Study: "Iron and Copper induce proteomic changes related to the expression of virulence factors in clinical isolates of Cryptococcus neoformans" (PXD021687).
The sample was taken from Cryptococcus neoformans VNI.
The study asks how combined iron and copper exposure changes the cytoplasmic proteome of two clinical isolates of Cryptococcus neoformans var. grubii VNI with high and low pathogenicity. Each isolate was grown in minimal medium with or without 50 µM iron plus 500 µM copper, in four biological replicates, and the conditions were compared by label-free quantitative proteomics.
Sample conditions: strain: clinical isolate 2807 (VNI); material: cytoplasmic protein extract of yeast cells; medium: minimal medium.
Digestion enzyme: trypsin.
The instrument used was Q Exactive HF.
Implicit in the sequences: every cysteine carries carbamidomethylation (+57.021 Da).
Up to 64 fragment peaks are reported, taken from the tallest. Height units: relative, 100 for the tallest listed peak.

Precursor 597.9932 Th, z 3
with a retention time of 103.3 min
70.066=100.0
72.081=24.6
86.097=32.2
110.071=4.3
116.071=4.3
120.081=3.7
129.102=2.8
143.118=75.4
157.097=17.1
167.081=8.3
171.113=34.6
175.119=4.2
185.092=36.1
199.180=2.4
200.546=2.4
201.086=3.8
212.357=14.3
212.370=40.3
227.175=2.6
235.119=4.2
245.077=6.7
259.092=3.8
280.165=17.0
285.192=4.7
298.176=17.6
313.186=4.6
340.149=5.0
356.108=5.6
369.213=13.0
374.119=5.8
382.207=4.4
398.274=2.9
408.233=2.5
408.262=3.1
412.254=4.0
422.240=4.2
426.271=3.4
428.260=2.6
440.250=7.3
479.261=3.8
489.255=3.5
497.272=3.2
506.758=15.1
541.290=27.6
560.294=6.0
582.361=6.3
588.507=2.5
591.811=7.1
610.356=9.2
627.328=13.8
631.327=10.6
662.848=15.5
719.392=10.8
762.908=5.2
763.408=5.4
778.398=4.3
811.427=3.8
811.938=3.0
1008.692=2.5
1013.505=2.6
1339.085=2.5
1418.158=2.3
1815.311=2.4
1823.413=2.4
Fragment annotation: 175.119 = y1; 489.255 = y4; 560.294 = y5; 631.327 = y6; 778.398 = y7; 506.758 = y9²⁺; 591.811 = y11²⁺; 627.328 = y12²⁺; 662.848 = y13²⁺; 719.392 = y14²⁺; 762.908 = y15²⁺; 811.427 = y16²⁺; 541.290 = y16³⁺; 171.113 = b2; 610.356 = b7; 143.118 = a2; 582.361 = a7; 157.097 = internal PS-CO; 167.081 = internal PS-H2O; 185.092 = internal PS; 235.119 = internal PH; 280.165 = internal PSL-H2O; 298.176 = internal PSL; 313.186 = internal LAAG; 369.213 = internal PSLA; 440.250 = internal PSLAA; 497.272 = internal PSLAAG; 70.066 = immonium P; 72.081 = immonium V; 86.097 = immonium L/I; 110.071 = immonium H; 120.081 = immonium F; 763.408 = y15²⁺ M+1
What it could be:
1) AVPSLAAGLPHFAAGWAR - firm, 99%
Calculated monoisotopic mass: 1790.9580 Da | Precursor mass error: -0.1 ppm | Intensity explained: 78% | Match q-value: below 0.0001 | Neutral mass: 1790.958 Da | Residues whose order the peaks leave open: A1-V2, G8-L9, P10-H11, G15-A17